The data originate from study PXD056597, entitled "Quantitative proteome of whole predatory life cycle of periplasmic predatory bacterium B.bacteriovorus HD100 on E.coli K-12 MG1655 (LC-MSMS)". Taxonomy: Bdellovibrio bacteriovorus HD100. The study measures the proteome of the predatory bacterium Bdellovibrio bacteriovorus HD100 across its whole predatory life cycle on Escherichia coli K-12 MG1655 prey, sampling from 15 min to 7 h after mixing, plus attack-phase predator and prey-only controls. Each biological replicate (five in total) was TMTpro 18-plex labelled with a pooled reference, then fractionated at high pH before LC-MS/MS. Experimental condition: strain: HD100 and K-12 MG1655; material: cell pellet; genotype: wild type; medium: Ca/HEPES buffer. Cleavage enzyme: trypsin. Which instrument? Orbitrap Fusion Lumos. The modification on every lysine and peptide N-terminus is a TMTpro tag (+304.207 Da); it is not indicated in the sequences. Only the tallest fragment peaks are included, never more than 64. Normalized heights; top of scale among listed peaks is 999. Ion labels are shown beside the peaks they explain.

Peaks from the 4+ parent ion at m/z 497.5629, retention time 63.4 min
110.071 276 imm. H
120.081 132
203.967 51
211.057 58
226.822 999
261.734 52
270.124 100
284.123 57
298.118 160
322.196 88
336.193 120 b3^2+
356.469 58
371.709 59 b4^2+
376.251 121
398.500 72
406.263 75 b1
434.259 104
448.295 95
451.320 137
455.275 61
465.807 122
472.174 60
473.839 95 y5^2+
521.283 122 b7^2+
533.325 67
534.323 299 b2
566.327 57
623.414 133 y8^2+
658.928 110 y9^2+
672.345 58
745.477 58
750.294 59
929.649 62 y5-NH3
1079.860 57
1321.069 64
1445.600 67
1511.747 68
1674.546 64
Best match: TQHAALDILIKR
Assignment confidence: 0.90
Mass error: -0.5 ppm
Share of listed intensity explained: 30%
Cleavages seen: 5 of 11
From protein: Flagellar protein FlgN (B9G79_15680, A0A1Z3NBP8)
Precursor neutral mass: 1986.222 Da